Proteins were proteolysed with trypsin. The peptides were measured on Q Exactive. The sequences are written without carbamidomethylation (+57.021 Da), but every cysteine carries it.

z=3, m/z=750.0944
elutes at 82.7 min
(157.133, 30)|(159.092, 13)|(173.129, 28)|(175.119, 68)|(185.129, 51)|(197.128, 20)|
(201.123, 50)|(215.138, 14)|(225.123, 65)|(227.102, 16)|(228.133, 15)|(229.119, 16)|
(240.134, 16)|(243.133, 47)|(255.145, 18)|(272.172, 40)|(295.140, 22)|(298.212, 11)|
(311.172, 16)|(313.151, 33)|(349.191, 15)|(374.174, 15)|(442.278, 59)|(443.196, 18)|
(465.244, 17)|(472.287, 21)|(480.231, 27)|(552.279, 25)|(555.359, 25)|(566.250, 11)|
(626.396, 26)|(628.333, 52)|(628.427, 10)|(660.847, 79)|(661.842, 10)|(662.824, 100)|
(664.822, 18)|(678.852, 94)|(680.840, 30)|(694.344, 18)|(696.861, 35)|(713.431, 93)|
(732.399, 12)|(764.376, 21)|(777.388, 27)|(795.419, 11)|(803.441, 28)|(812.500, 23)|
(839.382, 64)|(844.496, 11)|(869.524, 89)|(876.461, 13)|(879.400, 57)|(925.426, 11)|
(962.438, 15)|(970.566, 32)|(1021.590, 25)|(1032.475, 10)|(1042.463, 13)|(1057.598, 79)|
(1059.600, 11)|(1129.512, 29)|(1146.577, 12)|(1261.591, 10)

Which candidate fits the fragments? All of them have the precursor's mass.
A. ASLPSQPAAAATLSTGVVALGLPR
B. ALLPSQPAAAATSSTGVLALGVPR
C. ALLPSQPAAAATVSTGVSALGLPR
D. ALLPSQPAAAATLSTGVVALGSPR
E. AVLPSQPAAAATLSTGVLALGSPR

Selected: C, ALLPSQPAAAATVSTGVSALGLPR. The matched b and y ions number 6 for A, 4 for B, 12 for C, 4 for D and 7 for E.

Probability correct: 99%
Interpreted peaks:
y(1)	175.119
y(2)	272.172
y(4)	442.278
y(5)	555.359
y(6)	626.396
y(7)	713.431
y(8)	812.500
y(9)	869.524
y(10)	970.566
y(11)	1057.598
b(2)	185.129
b(3)	298.212
y(2)-17	255.145
a(2)	157.133
int. PAA	240.134
int. PSQ-18	295.140
int. PAAA	311.172
int. PSQ	313.151
int. PSQPAA	552.279